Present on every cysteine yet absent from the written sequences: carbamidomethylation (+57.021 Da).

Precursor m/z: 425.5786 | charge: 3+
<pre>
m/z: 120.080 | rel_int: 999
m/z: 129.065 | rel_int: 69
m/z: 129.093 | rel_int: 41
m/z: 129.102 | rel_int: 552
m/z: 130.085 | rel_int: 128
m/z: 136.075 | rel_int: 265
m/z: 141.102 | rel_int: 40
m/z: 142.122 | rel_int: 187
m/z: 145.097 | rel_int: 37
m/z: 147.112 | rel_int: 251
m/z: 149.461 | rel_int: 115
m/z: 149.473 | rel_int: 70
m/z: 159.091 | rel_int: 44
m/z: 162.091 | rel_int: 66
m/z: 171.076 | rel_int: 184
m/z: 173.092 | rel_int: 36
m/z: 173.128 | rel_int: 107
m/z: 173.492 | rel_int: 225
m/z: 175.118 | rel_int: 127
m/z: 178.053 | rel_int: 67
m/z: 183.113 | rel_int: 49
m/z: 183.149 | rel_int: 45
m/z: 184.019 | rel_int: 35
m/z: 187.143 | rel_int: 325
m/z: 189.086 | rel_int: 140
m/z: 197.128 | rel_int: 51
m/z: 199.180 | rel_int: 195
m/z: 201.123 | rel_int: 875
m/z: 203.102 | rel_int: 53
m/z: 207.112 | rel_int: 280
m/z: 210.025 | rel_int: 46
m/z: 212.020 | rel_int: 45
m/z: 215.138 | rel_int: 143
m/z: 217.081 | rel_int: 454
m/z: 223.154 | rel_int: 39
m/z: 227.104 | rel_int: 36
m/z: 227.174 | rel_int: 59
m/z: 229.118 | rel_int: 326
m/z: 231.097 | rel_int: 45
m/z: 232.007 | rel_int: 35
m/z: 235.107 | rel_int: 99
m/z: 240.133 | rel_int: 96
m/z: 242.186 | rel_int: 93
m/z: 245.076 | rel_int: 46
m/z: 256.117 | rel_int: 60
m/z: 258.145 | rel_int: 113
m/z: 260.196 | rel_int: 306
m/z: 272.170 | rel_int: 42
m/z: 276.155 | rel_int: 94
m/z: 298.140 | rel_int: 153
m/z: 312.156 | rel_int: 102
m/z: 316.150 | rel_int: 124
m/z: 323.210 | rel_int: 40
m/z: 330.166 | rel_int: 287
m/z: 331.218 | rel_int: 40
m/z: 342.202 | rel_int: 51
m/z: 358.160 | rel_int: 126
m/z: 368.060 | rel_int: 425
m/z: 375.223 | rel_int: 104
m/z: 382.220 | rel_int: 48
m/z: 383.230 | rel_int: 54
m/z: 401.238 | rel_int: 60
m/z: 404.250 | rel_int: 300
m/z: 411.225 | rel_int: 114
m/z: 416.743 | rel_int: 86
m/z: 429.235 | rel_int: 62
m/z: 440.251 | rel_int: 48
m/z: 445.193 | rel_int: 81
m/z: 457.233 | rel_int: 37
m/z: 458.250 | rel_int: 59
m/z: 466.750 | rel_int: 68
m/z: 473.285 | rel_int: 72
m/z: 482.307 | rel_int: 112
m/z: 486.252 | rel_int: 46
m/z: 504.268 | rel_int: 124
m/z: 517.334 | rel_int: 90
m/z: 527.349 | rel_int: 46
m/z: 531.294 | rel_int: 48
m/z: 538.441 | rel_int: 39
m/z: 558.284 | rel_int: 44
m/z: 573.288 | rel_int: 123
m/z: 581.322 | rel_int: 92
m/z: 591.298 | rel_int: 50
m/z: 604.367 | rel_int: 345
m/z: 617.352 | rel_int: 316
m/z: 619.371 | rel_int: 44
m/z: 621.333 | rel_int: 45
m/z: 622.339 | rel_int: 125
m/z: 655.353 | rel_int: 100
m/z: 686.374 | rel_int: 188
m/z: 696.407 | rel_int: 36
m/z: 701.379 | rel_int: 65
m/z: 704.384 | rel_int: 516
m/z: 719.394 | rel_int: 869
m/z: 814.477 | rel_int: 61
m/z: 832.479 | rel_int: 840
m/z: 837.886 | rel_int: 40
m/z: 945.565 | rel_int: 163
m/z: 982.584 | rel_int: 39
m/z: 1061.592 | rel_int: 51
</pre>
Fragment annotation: y1 +K (147.11); y2 +E (276.16); y3 +K (404.25); y4 +I (517.33); y5 +S (604.37); y6 +D (719.39); y7 +L (832.48); y7(2+) (416.74); y8 +I (945.57); y8(2+) (473.29); y10(2+) +TD (581.32); b2 +IT (215.14); b3 +D (330.17); y1-H2O (129.10); y1-NH3 (130.09); y2-H2O (258.15); y6-H2O (701.38); b2-H2O (197.13); b3-H2O (312.16); a2 (187.14); internal LDS-H2O (298.14); internal LDS (316.15); internal DIL (342.20); internal ILDS (429.24); internal DILD (457.23)
Assignment: ITDILDSIKEK - confident
PTMs: none | Theoretical neutral mass: 1273.7129 Da | Mass error: +0.8 ppm | Cleavages seen: 10 of 10 | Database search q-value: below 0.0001 | Species: Mus musculus | Precursor neutral mass: 1273.714 Da | Order not shown by the fragments: none

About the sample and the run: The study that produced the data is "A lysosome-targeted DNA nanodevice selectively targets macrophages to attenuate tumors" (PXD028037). The material is from Mus musculus. Digestion was done with trypsin. MS2 spectra: HCD, acquired on Orbitrap Fusion Lumos.